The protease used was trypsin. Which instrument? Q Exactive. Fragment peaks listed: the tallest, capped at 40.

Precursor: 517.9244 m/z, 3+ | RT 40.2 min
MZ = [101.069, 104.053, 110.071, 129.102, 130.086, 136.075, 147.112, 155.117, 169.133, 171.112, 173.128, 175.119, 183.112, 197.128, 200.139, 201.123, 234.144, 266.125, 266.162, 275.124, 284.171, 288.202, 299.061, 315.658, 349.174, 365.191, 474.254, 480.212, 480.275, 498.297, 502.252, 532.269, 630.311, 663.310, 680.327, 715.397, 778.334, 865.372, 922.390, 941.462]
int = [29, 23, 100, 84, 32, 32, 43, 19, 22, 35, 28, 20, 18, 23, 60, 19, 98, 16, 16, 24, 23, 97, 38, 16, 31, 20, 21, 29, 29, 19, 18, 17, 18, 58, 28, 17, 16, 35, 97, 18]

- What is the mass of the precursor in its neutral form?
  It is 1550.751 Da, since (m/z − 1.00728) × 3 gives that value.

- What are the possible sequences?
  NIHHQLESLMDSK
Chance of being right: 99%

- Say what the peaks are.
  Imm-Q (101.069), Imm-M (104.053), Imm-H (110.071), y1-H2O (129.102), y1-NH3 (130.086), y1 (147.112), int SL-CO (173.128), int SL-H2O (183.112), a2 (200.139), int SL (201.123), y2 (234.144), int HQ (266.125), int HH (275.124), b5++ (315.658), y3 (349.174), b3 (365.191), a4 (474.254), y4 (480.212), b4 (502.252), b5 (630.311), y6 (680.327), b8-H2O (941.462)